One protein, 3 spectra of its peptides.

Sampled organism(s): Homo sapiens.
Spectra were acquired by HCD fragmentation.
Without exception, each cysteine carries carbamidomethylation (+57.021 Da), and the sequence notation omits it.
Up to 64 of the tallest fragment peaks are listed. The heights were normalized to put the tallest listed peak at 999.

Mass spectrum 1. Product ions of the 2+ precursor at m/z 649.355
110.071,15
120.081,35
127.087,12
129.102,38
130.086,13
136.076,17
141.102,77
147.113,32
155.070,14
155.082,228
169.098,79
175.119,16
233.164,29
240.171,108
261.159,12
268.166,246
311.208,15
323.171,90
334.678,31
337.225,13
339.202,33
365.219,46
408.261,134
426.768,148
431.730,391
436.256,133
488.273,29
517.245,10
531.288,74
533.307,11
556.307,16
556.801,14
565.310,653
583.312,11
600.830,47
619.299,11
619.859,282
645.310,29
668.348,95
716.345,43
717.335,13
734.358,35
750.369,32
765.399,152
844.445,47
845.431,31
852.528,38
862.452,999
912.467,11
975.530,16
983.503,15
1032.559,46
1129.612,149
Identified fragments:
- 110.07: immonium H
- 127.09: internal PG-CO
- 129.10: y1-H2O
- 130.09: y1-NH3
- 141.10: a2
- 147.11: y1
- 155.08: internal PG
- 169.10: b2
- 268.17: internal PGL
- 323.17: b4
- 334.68: y6^2
- 339.20: internal APGL
- 365.22: internal PGLP
- 408.26: a5
- 431.73: y8^2
- 436.26: b5
- 488.27: y9^2
- 531.29: y5
- 533.31: b6
- 556.80: y11-NH3^2
- 565.31: y11^2
- 600.83: y12^2
- 619.30: internal PHGQQA
- 645.31: internal PPHGQQ
- 668.35: y6
- 765.40: y7
- 845.43: y8-NH3
- 862.45: y8
- 975.53: y9
- 1032.56: y10
- 1129.61: y11
Candidates, best first:
1. PAPGLPPHGQQAK (prob. 99%)

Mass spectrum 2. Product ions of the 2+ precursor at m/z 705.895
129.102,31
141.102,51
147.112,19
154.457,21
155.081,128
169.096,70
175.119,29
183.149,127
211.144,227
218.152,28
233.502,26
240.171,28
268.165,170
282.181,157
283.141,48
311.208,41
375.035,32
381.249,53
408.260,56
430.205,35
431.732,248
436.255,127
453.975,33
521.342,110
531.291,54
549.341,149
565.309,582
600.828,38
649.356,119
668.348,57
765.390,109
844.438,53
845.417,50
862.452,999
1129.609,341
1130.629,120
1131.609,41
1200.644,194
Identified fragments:
- 129.10: y1-H2O
- 141.10: internal PA-CO
- 147.11: y1
- 155.08: internal PG
- 169.10: internal PA
- 183.15: a2
- 211.14: b2
- 218.15: y2
- 268.17: internal PGL
- 282.18: b3
- 408.26: a5
- 431.73: y8^2
- 436.26: b5
- 521.34: a6
- 531.29: y5
- 549.34: b6
- 565.31: y11^2
- 600.83: y12^2
- 649.36: y13^2
- 668.35: y6
- 765.39: y7
- 845.42: y8-NH3
- 862.45: y8
- 1129.61: y11
- 1200.64: y12
Candidates, best first:
1. LPAPGLPPHGQQAK (prob. 99%)

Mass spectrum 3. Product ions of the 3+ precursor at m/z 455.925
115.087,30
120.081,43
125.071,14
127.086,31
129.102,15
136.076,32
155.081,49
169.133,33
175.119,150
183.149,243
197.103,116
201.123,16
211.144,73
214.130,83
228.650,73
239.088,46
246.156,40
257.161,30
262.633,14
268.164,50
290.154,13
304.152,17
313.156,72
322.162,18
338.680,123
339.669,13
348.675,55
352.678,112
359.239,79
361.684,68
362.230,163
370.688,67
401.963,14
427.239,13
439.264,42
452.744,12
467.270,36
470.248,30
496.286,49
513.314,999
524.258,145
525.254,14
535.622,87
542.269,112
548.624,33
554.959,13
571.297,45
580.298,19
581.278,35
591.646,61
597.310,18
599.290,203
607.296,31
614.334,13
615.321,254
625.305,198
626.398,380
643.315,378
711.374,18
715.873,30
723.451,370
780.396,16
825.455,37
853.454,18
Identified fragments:
- 127.09: internal GP-CO
- 155.08: internal GP
- 175.12: y1
- 183.15: internal PL-CO
- 197.10: b2-NH3
- 211.14: internal PL
- 214.13: b2
- 228.65: y4^2
- 246.16: y2
- 257.16: y5^2
- 262.63: b6-H2O^2
- 268.16: internal PLG
- 313.16: b7-H2O^2
- 322.16: b7^2
- 359.24: y3
- 361.68: b8-H2O^2
- 362.23: y7^2
- 370.69: b8^2
- 439.26: y4-NH3
- 496.29: y5-NH3
- 513.31: y5
- 524.26: b6-H2O
- 542.27: b6
- 615.32: a7
- 625.31: b7-H2O
- 626.40: y6
- 643.32: b7
- 723.45: y7
- 825.46: a9
- 853.45: b9
Candidates, best first:
1. GRPSGSTPLGPLAR (prob. 99%)

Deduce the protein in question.
AT-rich interactive domain-containing protein 3B (ARID3B, Q8IVW6).

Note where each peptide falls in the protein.
GRPSGSTPLGPLAR (58-71), LPAPGLPPHGQQAK (141-154), PAPGLPPHGQQAK (142-154).

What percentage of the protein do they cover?
28 of 561 residues covered (5%).